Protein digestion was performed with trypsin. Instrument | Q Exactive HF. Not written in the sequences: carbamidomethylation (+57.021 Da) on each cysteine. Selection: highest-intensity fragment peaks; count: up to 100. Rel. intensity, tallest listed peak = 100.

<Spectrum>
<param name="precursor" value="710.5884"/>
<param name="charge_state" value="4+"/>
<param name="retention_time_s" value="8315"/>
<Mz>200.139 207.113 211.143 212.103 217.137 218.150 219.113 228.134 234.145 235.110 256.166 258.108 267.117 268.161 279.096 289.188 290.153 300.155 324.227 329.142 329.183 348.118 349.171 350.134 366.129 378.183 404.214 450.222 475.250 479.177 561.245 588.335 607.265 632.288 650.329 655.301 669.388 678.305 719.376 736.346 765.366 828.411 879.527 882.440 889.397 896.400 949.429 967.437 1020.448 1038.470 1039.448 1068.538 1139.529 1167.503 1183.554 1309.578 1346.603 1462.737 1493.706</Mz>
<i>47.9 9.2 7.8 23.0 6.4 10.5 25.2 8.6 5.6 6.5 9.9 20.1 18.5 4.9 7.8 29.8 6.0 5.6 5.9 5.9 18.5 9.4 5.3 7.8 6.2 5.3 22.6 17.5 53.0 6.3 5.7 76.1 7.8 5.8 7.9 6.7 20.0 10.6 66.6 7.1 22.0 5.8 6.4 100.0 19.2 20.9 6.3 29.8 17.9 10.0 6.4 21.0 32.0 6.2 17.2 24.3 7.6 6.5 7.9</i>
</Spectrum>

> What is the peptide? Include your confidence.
{"AKYGEEPNMFAALAYDSVYMIADAAK": "99%"}

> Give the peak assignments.
y8 at 882.440, y6 at 588.335, y7 at 719.376, y5 at 475.250, b2 at 200.139, y3 at 289.188, int. FA at 219.113, b12 at 1309.578, int. PN at 212.103, y4 at 404.214, y10 at 1068.538, int. ADA at 258.108, b8 at 889.397, b9 at 1020.448, y11 at 1183.554, b6 at 678.305, y2 at 218.150, int. AAL at 256.166, int. YDS-H2O at 348.118, int. AY-CO at 207.113, b14 at 1493.706, int. YD at 279.096, int. YGE at 350.134, b12²⁺ at 655.301, int. AY at 235.110, int. YGEE at 479.177, b10 at 1167.503, int. YDS at 366.129, y16-NH3²⁺ at 828.411, int. PNMFAA at 632.288, int. PNMFA at 561.245, int. IAD at 300.155
Another precursor seems to contribute: NLTLNIPIITAAMDTVTDSK [z=3] - b2 at 228.134, y2 at 234.145, b3 at 329.183, y3 at 349.171, y4 at 450.222, b6 at 669.388, y7 at 765.366, b8 at 879.527, y8 at 896.400, y9 at 967.437, y10 at 1038.470, y11 at 1139.529, y14 at 1462.737